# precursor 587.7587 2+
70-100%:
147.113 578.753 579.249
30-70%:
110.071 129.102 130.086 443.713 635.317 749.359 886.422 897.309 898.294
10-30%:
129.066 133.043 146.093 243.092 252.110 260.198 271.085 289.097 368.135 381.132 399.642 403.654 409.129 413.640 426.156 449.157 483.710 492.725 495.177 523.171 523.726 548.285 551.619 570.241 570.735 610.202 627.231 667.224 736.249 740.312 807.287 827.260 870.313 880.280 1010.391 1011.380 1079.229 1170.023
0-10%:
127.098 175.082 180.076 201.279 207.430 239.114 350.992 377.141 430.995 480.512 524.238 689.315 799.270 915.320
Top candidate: QC(cam)HNSGC(cam)AIK
Estimated confidence: 99%
Other contenders: -
Modifications: carbamidomethylation on C2 and carbamidomethylation on C7
Molecular formula: C45H75N17O16S2
Precursor mass error: +0.8 ppm
Explained intensity: 70%
Bonds covered: 7 of 9
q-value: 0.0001
From protein: MOSC domain-containing protein (GQ588_12040, A0A857DLN1)
Residues: 103-112
Residues whose order the peaks leave open: G6-A8
Fragment matches: 110.07 -> imm. H, 129.10 -> y1-H2O, 130.09 -> y1-NH3, 133.04 -> imm. C(cam), 147.11 -> y1, 252.11 -> HN internal, 260.20 -> y2, 271.09 -> b2-H2O, 289.10 -> b2, 409.13 -> b3-NH3, 413.64 -> b7-H2O++, 426.16 -> b3, 443.71 -> y8++, 449.16 -> b8-H2O++, 523.17 -> b4-NH3, 523.73 -> y9++, 548.29 -> y5, 578.75 -> precursor-H2O++, 579.25 -> precursor-NH3++, 610.20 -> b5-NH3, 627.23 -> b5, 635.32 -> y6, 667.22 -> b6-NH3, 749.36 -> y7, 827.26 -> b7-NH3, 886.42 -> y8, 897.31 -> b8-H2O, 898.29 -> b8-NH3, 915.32 -> b8, 1010.39 -> b9-H2O, 1011.38 -> b9-NH3

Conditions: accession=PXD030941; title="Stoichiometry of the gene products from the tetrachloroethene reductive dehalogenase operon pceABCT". Taxonomy: Dehalobacter restrictus. Proteins were cut into peptides with trypsin. Peptides were fragmented with HCD and the spectra were recorded on Orbitrap Exploris 480.